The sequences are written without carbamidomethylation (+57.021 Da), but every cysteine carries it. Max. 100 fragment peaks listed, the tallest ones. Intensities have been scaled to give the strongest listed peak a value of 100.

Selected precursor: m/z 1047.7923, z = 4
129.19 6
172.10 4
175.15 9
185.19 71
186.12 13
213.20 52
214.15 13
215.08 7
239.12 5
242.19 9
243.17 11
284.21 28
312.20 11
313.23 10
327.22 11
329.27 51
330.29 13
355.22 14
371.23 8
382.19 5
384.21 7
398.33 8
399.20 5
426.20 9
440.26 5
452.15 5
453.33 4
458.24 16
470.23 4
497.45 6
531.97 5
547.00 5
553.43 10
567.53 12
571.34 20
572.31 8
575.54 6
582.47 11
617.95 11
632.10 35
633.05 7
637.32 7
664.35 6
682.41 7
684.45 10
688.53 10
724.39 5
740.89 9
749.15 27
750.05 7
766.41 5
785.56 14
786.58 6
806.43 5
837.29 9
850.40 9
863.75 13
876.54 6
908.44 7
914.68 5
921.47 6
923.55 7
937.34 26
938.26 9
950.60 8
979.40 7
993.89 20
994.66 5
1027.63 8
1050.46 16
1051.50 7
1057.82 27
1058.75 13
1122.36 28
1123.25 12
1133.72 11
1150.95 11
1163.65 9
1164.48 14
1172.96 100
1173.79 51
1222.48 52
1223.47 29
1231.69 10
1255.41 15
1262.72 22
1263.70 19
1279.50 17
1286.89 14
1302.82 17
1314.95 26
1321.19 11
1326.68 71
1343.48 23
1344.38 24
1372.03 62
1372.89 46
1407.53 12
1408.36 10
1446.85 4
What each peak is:
y20++: 1172.96
a2: 185.19
y25++: 1372.03
b2: 213.20
y21++: 1222.48
y3: 329.27
b13++: 632.10
b3: 284.21
y19++: 1122.36
y13++: 749.15
y18++: 1057.82
y23++: 1314.95
y24++: 1343.48
b13: 1262.72
y5: 571.34
b13 iso1: 1263.70
y4: 458.24
y7: 785.56
b4: 355.22
y26++: 1407.53
b12++: 567.53
y31+++: 1150.95
y3-NH3: 312.20
b12: 1133.72
y5-H2O: 553.43
y6: 684.45
b14++: 688.53
y1: 175.15
b5: 426.20
y5 iso1: 572.31
y9: 1027.63
a5: 398.33
b8: 682.41
b8-H2O: 664.35
y7 iso1: 786.58
b6: 497.45
b10: 876.54
b11++: 531.97
y4-H2O: 440.26
y14++: 806.43
b15: 1446.85
What it could be:
* IVAAAANAGHWAELAGGGQVTEQIFNDRIAELETLLEPGR (confident)
Modifications: none
Formula: C184H291N53O59
Calculated mass: 4187.1400 Da
Mass error: +0.0 ppm
Cleavages seen: 28 of 39
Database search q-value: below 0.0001
Species: Mycolicibacterium smegmatis
Precursor neutral mass: 4187.140 Da
Residues the ladder does not order: I1-V2, N7-A8, G18-Q19, Q23-N26, R28-E31, L32-E33, P38-G39

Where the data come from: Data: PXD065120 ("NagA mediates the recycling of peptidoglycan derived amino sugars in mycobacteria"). Species sampled: Mycolicibacterium smegmatis. Sample conditions: material: whole cells; medium: Middlebrook 7H9; time: mid-exponential phase (OD600 0.8); genotype: wild type. Proteolysis: trypsin. Which instrument? Orbitrap Fusion. Fragment m/z values are accurate only to about 0.5.